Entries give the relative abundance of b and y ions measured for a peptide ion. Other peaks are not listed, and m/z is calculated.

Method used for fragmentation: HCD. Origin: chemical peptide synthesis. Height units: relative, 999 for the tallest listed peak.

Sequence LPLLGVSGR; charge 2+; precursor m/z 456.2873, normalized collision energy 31
1) 175.12=17 <y1>
2) 211.14=558 <b2>
3) 232.14=15 <y2>
4) 294.68=10 <y6^2+>
5) 319.17=74 <y3>
6) 324.23=250 <b3>
7) 351.22=7 <y7^2+>
8) 399.75=480 <y8^2+>
9) 418.24=73 <y4>
10) 437.31=34 <b4>
11) 475.26=832 <y5>
12) 494.33=2 <b5>
13) 588.35=999 <y6>
14) 701.43=610 <y7>
15) 798.48=201 <y8>

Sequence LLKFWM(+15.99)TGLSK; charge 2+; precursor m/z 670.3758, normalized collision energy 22
1) 147.11=76 <y1>
2) 227.18=88 <b2>
3) 234.14=98 <y2>
4) 347.23=10 <y3>
5) 355.27=121 <b3>
6) 404.25=32 <y4>
7) 502.34=196 <b4>
8) 505.30=61 <y5>
9) 557.29=999 <y9^2+>
10) 597.32=42 <b10^2+>
11) 613.83=170 <y10^2+>
12) 652.33=117 <y6>
13) 688.42=47 <b5>
14) 835.45=38 <b6>
15) 838.41=294 <y7>
16) 936.50=13 <b7>
17) 985.48=493 <y8>
18) 993.52=12 <b8>
19) 1106.61=72 <b9>
20) 1113.58=178 <y9>
21) 1193.64=45 <b10>

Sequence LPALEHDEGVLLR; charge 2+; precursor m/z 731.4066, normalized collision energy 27
1) 175.12=69 <y1>
2) 211.14=81 <b2>
3) 282.18=204 <b3>
4) 288.20=23 <y2>
5) 395.27=75 <b4>
6) 401.29=46 <y3>
7) 469.76=88 <y8^2+>
8) 500.36=8 <y4>
9) 524.31=106 <b5>
10) 531.27=9 <b10^2+>
11) 534.28=35 <y9^2+>
12) 557.38=69 <y5>
13) 587.81=5 <b11^2+>
14) 590.82=168 <y10^2+>
15) 626.34=213 <y11^2+>
16) 644.35=2 <b12^2+>
17) 661.37=56 <b6>
18) 674.86=999 <y12^2+>
19) 686.42=136 <y6>
20) 776.39=56 <b7>
21) 801.45=147 <y7>
22) 905.44=26 <b8>
23) 938.51=293 <y8>
24) 962.46=7 <b9>
25) 1061.53=33 <b10>
26) 1067.55=209 <y9>
27) 1174.61=22 <b11>
28) 1180.63=80 <y10>
29) 1251.67=123 <y11>
30) 1287.69=20 <b12>
31) 1348.72=18 <y12>

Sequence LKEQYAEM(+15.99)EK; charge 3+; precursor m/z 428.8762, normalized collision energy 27
1) 147.11=112 <y1>
2) 212.10=20 <y3^2+>
3) 242.19=130 <b2>
4) 250.15=28 <b4^2+>
5) 276.16=169 <y2>
6) 276.62=15 <y4^2+>
7) 312.14=119 <y5^2+>
8) 331.68=78 <b5^2+>
9) 367.20=32 <b6^2+>
10) 371.23=62 <b3>
11) 393.67=73 <y6^2+>
12) 423.19=426 <y3>
13) 499.29=216 <b4>
14) 505.24=15 <b8^2+>
15) 552.23=999 <y4>
16) 569.76=28 <b9^2+>
17) 586.27=952 <y9^2+>
18) 623.27=929 <y5>
19) 662.35=179 <b5>
20) 733.39=32 <b6>
21) 786.33=178 <y6>
22) 862.43=11 <b7>
23) 914.39=20 <y7>
24) 1043.44=56 <y8>

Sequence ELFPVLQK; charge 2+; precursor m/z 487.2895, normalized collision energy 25
1) 147.11=34 <y1>
2) 243.13=277 <b2>
3) 275.17=65 <y2>
4) 292.69=446 <y5^2+>
5) 366.23=242 <y6^2+>
6) 388.26=129 <y3>
7) 390.20=39 <b3>
8) 422.77=4 <y7^2+>
9) 487.32=80 <y4>
10) 584.38=999 <y5>
11) 586.32=4 <b5>
12) 731.45=325 <y6>
13) 844.53=10 <y7>

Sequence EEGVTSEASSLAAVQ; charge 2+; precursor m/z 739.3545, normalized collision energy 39
1) 147.08=999 <y1>
2) 246.14=188 <y2>
3) 259.09=36 <b2>
4) 316.11=64 <b3>
5) 415.18=27 <b4>
6) 516.23=30 <b5>
7) 603.26=26 <b6>
8) 732.30=48 <b7>
9) 803.34=39 <b8>
10) 977.41=23 <b10>

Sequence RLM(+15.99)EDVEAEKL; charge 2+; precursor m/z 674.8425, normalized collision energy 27
1) 260.20=306 <y2>
2) 389.24=75 <y3>
3) 445.21=52 <b7^2+>
4) 460.28=83 <y4>
5) 480.73=45 <b8^2+>
6) 589.32=22 <y5>
7) 609.30=50 <b10^2+>
8) 661.30=124 <b5>
9) 688.39=64 <y6>
10) 760.37=91 <b6>
11) 889.41=293 <b7>
12) 932.46=23 <y8>
13) 960.45=340 <b8>
14) 1089.49=999 <b9>

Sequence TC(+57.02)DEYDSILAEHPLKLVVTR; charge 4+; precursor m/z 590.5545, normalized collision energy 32
1) 175.12=46 <y1>
2) 262.09=97 <b2>
3) 276.17=23 <y2>
4) 375.24=92 <y3>
5) 377.11=71 <b3>
6) 459.29=63 <y12^3+>
7) 463.31=99 <y8^2+>
8) 474.30=91 <y4>
9) 506.16=105 <b4>
10) 531.84=233 <y9^2+>
11) 587.39=72 <y5>
12) 596.36=96 <y10^2+>
13) 631.88=528 <y11^2+>
14) 669.22=46 <b5>
15) 688.42=999 <y12^2+>
16) 715.48=49 <y6>
17) 744.97=88 <y13^2+>
18) 784.25=64 <b6>
19) 788.48=112 <y14^2+>
20) 828.57=28 <y7>
21) 846.00=82 <y15^2+>
22) 871.28=91 <b7>
23) 925.62=410 <y8>
24) 1062.68=28 <y9>
25) 1262.76=13 <y11>

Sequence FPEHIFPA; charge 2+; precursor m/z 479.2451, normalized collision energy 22
1) 187.11=999 <y2>
2) 245.13=20 <b2>
3) 312.66=6 <b5^2+>
4) 334.18=92 <y3>
5) 374.17=2 <b3>
6) 386.19=54 <b6^2+>
7) 405.71=63 <y7^2+>
8) 434.72=78 <b7^2+>
9) 511.23=28 <b4>
10) 584.32=3 <y5>
11) 624.31=191 <b5>
12) 713.36=17 <y6>
13) 771.38=873 <b6>
14) 810.41=56 <y7>